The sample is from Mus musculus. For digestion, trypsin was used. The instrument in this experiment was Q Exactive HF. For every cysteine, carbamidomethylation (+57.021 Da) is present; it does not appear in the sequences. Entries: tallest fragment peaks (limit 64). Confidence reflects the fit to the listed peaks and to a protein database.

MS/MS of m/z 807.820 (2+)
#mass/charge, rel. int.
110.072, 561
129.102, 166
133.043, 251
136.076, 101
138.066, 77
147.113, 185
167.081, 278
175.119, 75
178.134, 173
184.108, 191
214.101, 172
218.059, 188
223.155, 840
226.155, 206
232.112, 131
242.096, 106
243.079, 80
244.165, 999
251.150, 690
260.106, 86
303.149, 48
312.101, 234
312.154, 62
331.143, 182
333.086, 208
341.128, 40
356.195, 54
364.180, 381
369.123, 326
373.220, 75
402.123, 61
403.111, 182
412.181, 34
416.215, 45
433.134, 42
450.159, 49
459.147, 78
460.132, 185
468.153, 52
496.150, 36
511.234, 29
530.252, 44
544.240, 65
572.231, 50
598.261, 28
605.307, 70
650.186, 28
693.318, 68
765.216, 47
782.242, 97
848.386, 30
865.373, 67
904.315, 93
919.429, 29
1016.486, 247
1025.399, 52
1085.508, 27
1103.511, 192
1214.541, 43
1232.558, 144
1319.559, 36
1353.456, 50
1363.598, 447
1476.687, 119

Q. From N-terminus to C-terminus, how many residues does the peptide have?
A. Residue count: 14.

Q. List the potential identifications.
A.
1. QMCGLCGDYNGDPK (0.99)

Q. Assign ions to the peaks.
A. 129.10 (y1-H2O), 133.04 (immonium C(cam)), 136.08 (immonium Y), 147.11 (y1), 226.16 (y2-H2O), 232.11 (a2), 242.10 (b2-H2O), 243.08 (b2-NH3), 244.17 (y2), 260.11 (b2), 331.14 (int CGL), 333.09 (int CGD), 402.12 (b3-H2O), 403.11 (b3-NH3), 416.22 (y4), 450.16 (int GDYN), 459.15 (b4-H2O), 460.13 (b4-NH3), 496.15 (int CGDY), 530.25 (y5), 572.23 (b5-H2O), 598.26 (y11^2), 693.32 (y6), 865.37 (y8), 904.32 (b8-H2O), 1025.40 (y9), 1353.46 (b12-H2O)

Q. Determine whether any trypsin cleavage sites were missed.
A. Zero missed sites.

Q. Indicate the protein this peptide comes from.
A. Mucin-2 (Fcgbp, E9Q9C6), residues 969 to 982.

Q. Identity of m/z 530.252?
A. The peak at m/z 530.252 is assigned to y5, which represents the last 5 residues (NGDPK), charge 1+.

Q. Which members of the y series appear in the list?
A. y1, y2, y4, y5, y6, y8, y9 and y11.